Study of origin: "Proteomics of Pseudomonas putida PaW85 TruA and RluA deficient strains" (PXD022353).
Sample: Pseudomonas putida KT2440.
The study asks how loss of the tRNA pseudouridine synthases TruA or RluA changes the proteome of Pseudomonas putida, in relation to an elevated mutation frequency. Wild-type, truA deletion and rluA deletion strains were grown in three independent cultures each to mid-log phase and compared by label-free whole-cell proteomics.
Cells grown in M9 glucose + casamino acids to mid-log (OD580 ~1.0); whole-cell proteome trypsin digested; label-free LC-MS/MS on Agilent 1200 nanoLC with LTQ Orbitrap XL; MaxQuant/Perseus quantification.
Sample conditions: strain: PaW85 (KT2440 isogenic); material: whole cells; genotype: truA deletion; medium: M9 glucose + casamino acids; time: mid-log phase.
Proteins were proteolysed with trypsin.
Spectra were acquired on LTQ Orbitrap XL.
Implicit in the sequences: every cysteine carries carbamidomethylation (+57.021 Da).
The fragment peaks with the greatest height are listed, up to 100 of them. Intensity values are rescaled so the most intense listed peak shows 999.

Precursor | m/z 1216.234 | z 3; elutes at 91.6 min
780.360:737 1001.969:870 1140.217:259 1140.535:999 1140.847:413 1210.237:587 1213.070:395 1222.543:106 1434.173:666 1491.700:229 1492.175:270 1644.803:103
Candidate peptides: {"LDGGKGHN[+0.9840]GGGGVDFFKPHETTNAEGNASSPHNLAR": "60%"}
Observed mass: 3645.680 Da
Annotation:
| m/z | ion |
|---|---|
| 1001.969 | y19++ |
| 1213.070 | y22++ |
| 1434.173 | y28++ |
| 1491.700 | y29++ |
| 780.360 | b8 |
| 1222.543 | b14 |
| 1210.237 | precursor-H2O+++ |